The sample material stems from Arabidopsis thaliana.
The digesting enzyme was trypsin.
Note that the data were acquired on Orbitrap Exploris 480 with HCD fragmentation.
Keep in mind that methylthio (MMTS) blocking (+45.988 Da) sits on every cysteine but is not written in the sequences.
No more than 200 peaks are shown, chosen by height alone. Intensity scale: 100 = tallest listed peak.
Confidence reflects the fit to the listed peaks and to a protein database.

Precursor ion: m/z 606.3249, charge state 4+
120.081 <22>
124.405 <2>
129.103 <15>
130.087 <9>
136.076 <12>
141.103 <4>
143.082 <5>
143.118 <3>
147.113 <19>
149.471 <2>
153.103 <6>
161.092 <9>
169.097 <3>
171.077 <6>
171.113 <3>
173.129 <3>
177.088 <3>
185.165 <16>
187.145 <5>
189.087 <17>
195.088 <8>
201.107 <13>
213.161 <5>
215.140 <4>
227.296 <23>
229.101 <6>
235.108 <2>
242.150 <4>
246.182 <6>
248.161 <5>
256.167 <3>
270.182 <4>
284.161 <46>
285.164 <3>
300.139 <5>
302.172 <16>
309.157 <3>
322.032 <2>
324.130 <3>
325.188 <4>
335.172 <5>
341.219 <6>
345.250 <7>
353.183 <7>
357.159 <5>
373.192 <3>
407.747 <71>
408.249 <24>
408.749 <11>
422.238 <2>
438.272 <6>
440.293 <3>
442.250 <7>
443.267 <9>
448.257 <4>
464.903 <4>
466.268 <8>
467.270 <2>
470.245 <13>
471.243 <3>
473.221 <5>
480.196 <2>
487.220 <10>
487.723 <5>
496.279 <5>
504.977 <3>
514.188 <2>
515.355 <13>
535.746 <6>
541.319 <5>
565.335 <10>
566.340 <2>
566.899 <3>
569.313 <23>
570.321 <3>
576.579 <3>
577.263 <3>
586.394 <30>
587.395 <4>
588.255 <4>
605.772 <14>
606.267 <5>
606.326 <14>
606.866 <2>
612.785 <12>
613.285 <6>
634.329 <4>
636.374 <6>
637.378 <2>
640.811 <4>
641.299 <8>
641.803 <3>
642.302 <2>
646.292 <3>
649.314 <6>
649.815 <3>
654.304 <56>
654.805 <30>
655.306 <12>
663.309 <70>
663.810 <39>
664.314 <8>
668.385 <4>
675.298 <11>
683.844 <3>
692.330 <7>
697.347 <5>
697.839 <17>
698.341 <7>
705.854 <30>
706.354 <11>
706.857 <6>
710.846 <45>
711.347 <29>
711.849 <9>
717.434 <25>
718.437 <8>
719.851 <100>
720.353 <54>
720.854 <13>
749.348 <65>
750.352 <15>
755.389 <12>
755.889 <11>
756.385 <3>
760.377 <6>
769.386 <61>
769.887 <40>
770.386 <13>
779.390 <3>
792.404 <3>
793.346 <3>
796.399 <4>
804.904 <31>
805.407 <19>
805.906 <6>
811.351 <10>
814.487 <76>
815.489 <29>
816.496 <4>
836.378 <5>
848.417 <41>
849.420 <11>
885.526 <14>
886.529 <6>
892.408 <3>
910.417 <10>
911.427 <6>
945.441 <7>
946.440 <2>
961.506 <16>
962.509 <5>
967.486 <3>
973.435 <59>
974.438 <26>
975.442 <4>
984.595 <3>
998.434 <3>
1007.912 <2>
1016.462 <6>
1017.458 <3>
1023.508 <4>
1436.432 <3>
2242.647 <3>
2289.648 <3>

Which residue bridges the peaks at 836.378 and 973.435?
The residue mass of histidine (H) is 137.059, which matches the gap of 137.057.

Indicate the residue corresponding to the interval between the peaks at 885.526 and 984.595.
The spacing of 99.069 matches valine (V), whose residue mass is 99.068.

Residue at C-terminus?
It is lysine (K).

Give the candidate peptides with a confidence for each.
- RTSSETSSHPPGTIVAPMAGLVVK, 99%

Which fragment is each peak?
129.103 = y1-H2O | 130.087 = y1-NH3 | 141.103 = internal AP-CO | 143.118 = internal VA-CO | 147.113 = y1 | 161.092 = internal TS-CO | 169.097 = internal AP | 171.077 = internal TS-H2O | 171.113 = internal VA | 173.129 = y3++ | 185.165 = internal IV-CO | 187.145 = internal TI-CO | 189.087 = internal TS | 201.107 = internal PM-CO | 213.161 = internal IV | 215.140 = internal TI | 229.101 = internal PM | 242.150 = internal AGL | 246.182 = y2 | 270.182 = internal GLV | 300.139 = internal APM | 341.219 = internal AGLV | 345.250 = y3 | 353.183 = internal PPGT | 357.159 = internal PMAG | 373.192 = internal MAGL | 407.747 = y8++ | 408.249 = y8++ iso1 | 408.749 = y8++ iso2 | 443.267 = y9++ | 466.268 = internal PPGTI | 467.270 = internal PPGTI iso1 | 470.245 = internal PMAGL | 487.220 = b9++ | 487.723 = b9++ iso1 | 515.355 = y5 | 535.746 = b10++ | 565.335 = internal PPGTIV | 566.340 = internal PPGTIV iso1 | 569.313 = internal PMAGLV | 570.321 = internal PMAGLV iso1 | 586.394 = y6 | 587.395 = y6 iso1 | 606.326 = parent++++ | 612.785 = b12++ | 613.285 = b12++ iso1 | 654.304 = b13-H2O++ | 654.805 = b13-H2O++ iso1 | 655.306 = b13-H2O++ iso2 | 663.309 = b13++ | 663.810 = b13++ iso1 | 664.314 = b13++ iso2 | 668.385 = y14-NH3++ | 710.846 = b14-H2O++ | 711.347 = b14-H2O++ iso1 | 711.849 = b14-H2O++ iso2 | 717.434 = y7 | 718.437 = y7 iso1 | 719.851 = b14++ | 720.353 = b14++ iso1 | 720.854 = b14++ iso2 | 749.348 = b7 | 750.352 = b7 iso1 | 760.377 = b15-H2O++ | 769.386 = b15++ | 769.887 = b15++ iso1 | 770.386 = b15++ iso2 | 804.904 = b16++ | 805.407 = b16++ iso1 | 805.906 = b16++ iso2 | 814.487 = y8 | 815.489 = y8 iso1 | 816.496 = y8 iso2 | 836.378 = b8 | 885.526 = y9 | 886.529 = y9 iso1 | 945.441 = a9 | 946.440 = a9 iso1 | 973.435 = b9 | 974.438 = b9 iso1 | 975.442 = b9 iso2 | 984.595 = y10

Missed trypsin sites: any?
The number of missed sites is 1: after R1.

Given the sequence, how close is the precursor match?
Calc. m/z 606.3244, error +0.8 ppm.

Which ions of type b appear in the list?
b7, b8, b9, b10, b12, b13, b14, b15 and b16.